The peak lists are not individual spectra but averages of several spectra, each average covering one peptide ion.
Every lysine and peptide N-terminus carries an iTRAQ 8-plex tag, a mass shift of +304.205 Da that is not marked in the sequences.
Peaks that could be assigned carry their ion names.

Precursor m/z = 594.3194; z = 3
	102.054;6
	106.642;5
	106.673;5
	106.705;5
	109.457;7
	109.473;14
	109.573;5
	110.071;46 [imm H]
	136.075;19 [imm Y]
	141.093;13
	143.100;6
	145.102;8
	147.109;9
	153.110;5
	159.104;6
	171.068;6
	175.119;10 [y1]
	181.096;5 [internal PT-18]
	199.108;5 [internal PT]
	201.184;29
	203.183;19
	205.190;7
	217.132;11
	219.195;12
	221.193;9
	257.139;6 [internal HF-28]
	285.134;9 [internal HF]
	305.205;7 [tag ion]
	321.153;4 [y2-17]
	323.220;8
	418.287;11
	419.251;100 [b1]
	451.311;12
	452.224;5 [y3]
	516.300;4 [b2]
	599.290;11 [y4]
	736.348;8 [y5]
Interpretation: NPFAPTLHFNYR
Confidence: 0.99
Calculated mass: 1779.9363 Da; Intensity explained: 53%; Bonds covered: 6 of 11

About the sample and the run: Sample organism: Arabidopsis thaliana. Fragmentation = HCD.